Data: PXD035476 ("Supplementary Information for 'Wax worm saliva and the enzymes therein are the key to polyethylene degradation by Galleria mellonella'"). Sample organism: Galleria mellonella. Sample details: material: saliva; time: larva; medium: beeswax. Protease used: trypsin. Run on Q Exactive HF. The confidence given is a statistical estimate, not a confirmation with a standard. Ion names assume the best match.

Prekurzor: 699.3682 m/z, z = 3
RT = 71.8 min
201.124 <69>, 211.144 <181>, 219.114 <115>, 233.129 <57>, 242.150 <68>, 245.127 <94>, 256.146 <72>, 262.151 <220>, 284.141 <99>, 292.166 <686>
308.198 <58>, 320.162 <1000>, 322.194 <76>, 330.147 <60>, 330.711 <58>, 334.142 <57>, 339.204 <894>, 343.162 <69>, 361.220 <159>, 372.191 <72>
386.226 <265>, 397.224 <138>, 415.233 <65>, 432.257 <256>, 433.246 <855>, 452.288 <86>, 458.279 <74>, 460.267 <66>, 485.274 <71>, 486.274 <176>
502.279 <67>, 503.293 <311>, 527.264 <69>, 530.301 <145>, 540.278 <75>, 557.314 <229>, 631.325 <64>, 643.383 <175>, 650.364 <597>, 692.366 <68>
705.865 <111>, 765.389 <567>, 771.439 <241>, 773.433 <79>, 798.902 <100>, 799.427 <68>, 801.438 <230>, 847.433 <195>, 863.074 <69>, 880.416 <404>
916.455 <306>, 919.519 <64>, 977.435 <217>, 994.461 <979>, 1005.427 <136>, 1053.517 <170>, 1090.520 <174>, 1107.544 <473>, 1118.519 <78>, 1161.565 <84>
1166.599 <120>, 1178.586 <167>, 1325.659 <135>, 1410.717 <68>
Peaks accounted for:
262.151: y2 +SR
361.220: y3 +V
432.257: y4 +A
503.293: y5 +A
650.364: y6 +F
765.389: y7 +D
880.416: y8 +D
994.461: y9 +N
1107.544: y10 +L
1178.586: y11 +A
1325.659: y12 +F
320.162: b2 +[Carbamidomethyl]-VY
433.246: b3 +I
530.301: b4 +P
643.383: b5 +L
771.439: b6 +Q
245.127: y2-NH3
977.435: y9-NH3
1090.520: y10-NH3
1161.565: y11-NH3
415.233: b3-H2O
292.166: a2
211.144: int IP
219.114: int FA
242.150: int LQ
334.142: int DFA
339.204: int PLQ
343.162: int LND
452.288: int IPLQ
486.274: int PLQF
557.314: int PLQFA
Assignment: [Carbamidomethyl]-VYIPLQFALNDDFAAVSR
Match confidence: 75%
Alternatives: -
Observed mass: 2095.083 Da